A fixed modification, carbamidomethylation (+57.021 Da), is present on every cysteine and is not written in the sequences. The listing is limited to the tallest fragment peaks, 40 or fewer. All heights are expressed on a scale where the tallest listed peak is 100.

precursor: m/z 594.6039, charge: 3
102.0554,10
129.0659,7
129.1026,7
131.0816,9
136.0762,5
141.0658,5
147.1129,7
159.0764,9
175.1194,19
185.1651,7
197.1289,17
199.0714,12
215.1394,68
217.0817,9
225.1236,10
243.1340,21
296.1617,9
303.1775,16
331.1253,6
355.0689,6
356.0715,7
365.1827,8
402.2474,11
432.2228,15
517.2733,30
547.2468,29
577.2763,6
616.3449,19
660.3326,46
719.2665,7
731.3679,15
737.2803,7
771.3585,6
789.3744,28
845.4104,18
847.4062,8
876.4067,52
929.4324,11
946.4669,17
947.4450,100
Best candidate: SAM(ox)QSDTVTNDVDVQR
Assignment confidence: confident, 99%
Other candidates: none
Modified residues: oxidation on M3 | Calculated mass: 1780.7898 Da | Mass error: +0.1 ppm | Explained intensity: 28% | Backbone bonds with an ion: 10 of 15 | From protein: Serine/threonine-protein kinase MRCK beta (CDC42BPB, A0A8V0YK18) | Protein positions: 418-433 | Protein's organism: Gallus gallus | Measured neutral mass: 1780.790 Da | Order not fixed by the main ion series: S1-A2, M3-T7
Ions assigned:
102.0554,10 <unassigned>
129.0659,7 <unassigned>
129.1026,7 <unassigned>
131.0816,9 <a2>
136.0762,5 <unassigned>
141.0658,5 <b2-H2O>
147.1129,7 <unassigned>
159.0764,9 <b2>
175.1194,19 <y1>
185.1651,7 <unassigned>
197.1289,17 <unassigned>
199.0714,12 <unassigned>
215.1394,68 <unassigned>
217.0817,9 <unassigned>
225.1236,10 <unassigned>
243.1340,21 <unassigned>
296.1617,9 <unassigned>
303.1775,16 <y2>
331.1253,6 <int QSD>
355.0689,6 <unassigned>
356.0715,7 <unassigned>
365.1827,8 <unassigned>
402.2474,11 <y3>
432.2228,15 <unassigned>
517.2733,30 <y4>
547.2468,29 <unassigned>
577.2763,6 <unassigned>
616.3449,19 <y5>
660.3326,46 <unassigned>
719.2665,7 <b7-H2O>
731.3679,15 <y6>
737.2803,7 <b7>
771.3585,6 <unassigned>
789.3744,28 <unassigned>
845.4104,18 <y7>
847.4062,8 <unassigned>
876.4067,52 <unassigned>
929.4324,11 <y8-NH3>
946.4669,17 <y8>
947.4450,100 <unassigned>
Looks chimeric with: EIASELDEQR, 2+, precursor 595.29. Ions: 243.1340 (b2), 432.2228 (y3), 547.2468 (y4), 660.3326 (y5), 789.3744 (y6), 876.4067 (y7), 947.4450 (y8)

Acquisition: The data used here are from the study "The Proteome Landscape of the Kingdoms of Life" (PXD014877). Sample details: organism: Gallus gallus; fraction: high-pH fraction 7. The proteins were cleaved with trypsin. The mass spectrometer used was Q Exactive, with HCD as the fragmentation method.